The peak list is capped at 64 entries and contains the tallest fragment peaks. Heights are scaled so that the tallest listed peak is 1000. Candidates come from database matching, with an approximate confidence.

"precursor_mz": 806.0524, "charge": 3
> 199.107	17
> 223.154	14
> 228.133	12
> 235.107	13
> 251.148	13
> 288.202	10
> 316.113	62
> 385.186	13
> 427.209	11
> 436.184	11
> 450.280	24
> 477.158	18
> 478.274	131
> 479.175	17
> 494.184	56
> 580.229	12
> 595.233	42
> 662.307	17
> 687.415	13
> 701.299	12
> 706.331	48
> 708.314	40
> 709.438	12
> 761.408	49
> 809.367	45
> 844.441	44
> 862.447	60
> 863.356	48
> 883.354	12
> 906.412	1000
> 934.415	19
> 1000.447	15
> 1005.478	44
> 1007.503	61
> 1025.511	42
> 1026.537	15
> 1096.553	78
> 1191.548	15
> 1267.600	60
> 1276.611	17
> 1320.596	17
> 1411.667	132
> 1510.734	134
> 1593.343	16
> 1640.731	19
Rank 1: HLGGIPWTYAEDAVPTLTPC[+119.0041]R (40%)
Measured neutral mass: 2415.135 Da
Fragment matches:
494.184	y3
595.233	y4
708.314	y5
809.367	y6
906.412	y7
1005.478	y8
1191.548	y10
1320.596	y11
251.148	b2
478.274	b5
761.408	b7
862.447	b8
1025.511	b9
1096.553	b10
1411.667	b13
706.331	b13(2+)
1510.734	b14
477.158	y3-NH3
844.441	b8-H2O
1007.503	b9-H2O
223.154	a2
450.280	a5
199.107	internal-PT
228.133	internal-LGG
235.107	internal-YA
316.113	internal-AED
385.186	internal-PWT
479.175	internal-YAED

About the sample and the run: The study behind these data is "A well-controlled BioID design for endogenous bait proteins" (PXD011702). Species of origin: Homo sapiens. Experimental condition: strain: HCT116; material: cells; treatment: doxorubicin and biotin; dose: doxorubicin 1 µM; biotin 50 µM; time: 24 h; medium: McCoy's 5A with dialyzed FBS; extract: streptavidin enrichment of biotinylated proteins. Proteins were subjected to digestion with trypsin. Acquisition instrument: Q Exactive. The peak lists were processed by MaxQuant, which moves fragments of known charge to their 1+ m/z.